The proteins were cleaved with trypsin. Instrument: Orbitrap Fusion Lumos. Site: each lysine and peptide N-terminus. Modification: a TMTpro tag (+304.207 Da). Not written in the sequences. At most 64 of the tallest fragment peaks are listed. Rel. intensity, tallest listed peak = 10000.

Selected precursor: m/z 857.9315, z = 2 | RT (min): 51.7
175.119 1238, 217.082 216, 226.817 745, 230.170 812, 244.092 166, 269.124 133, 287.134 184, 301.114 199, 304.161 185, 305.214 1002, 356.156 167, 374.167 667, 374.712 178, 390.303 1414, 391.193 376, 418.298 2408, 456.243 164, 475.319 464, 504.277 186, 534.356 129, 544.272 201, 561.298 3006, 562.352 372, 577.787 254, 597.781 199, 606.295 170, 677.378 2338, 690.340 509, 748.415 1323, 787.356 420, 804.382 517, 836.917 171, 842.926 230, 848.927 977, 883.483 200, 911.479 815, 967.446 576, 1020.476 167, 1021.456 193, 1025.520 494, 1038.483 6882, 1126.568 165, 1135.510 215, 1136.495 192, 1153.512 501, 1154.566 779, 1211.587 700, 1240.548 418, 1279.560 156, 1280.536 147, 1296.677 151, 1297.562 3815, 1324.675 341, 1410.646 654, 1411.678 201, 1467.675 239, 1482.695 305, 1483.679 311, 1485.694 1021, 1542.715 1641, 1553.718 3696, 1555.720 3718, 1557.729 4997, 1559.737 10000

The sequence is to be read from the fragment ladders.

The precursor at m/z 857.9315 with charge 2+ has a neutral mass of 1713.848 Da.

Reading the y ions from the C-terminus, with water plus a proton (19.018) as the start:
y1 175.119: +156.101 = R
y2 304.161: +129.042 = E
y3 391.193: +87.032 = S
y4 504.277: +113.084 = L/I
y5 561.298: +57.021 = G
y6 690.340: +129.042 = a mass that would fit E
y7 804.382: +114.042 = N
y8 967.446: +163.064 = Y
y9 1038.483: +71.037 = A
y10 1153.512: +115.029 = D
y11 1240.548: +87.036 = S
y12 1297.562: +57.014 = G
The whole peptide (MH+) lies 417.29 above the last y ion, matching L/I with the terminal +304.21

In the b series, reading runs from the N-terminus and begins at a proton (1.007):
b1 418.298: +417.291 = L/I with the terminal +304.21
b2 475.319: +57.021 = G
b3 562.352: +87.033 = S
b4 677.378: +115.026 = D
b5 748.415: +71.037 = A
b6 911.479: +163.064 = Y
b7 1025.520: +114.041 = N
b8 1154.566: +129.046 = a mass that would fit E
b9 1211.587: +57.021 = G
b10 1324.675: +113.088 = L/I
From the end of the b ladder to the whole peptide (MH+, less water): 372.17 = a mass that would fit W + W

Reading, N- to C-terminus: LGSDAYN<129.046>GLSER (unresolved stretches are given as masses). Leu and Ile weigh the same, so both are written L.

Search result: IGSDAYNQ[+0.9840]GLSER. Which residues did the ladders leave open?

The gap of 129.046 is Q[+0.9840], calculated 129.043.
Total: 1713.849 Da calculated, 1713.848 Da from the precursor.

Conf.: confident
What each peak is: [(175.119, "y1"), (304.161, "y2"), (391.193, "y3"), (504.277, "y4"), (561.298, "y5"), (690.340, "y6"), (804.382, "y7"), (967.446, "y8"), (1038.483, "y9"), (1153.512, "y10"), (1240.548, "y11"), (1297.562, "y12"), (418.298, "b1"), (475.319, "b2"), (562.352, "b3"), (677.378, "b4"), (748.415, "b5"), (911.479, "b6"), (1025.520, "b7"), (1154.566, "b8"), (1211.587, "b9"), (1324.675, "b10"), (287.134, "y2-NH3"), (374.167, "y3-NH3"), (544.272, "y5-NH3"), (787.356, "y7-NH3"), (1020.476, "y9-H2O"), (1021.456, "y9-NH3"), (1135.510, "y10-H2O"), (1279.560, "y12-H2O"), (1280.536, "y12-NH3"), (390.303, "a1"), (534.356, "a3"), (883.483, "a6"), (1126.568, "a8"), (1296.677, "a10"), (848.927, "p-H2O²⁺"), (217.082, "internal SE"), (244.092, "internal NQ[+0.9840]"), (301.114, "internal NQ[+0.9840]G"), (305.214, "tag ion")]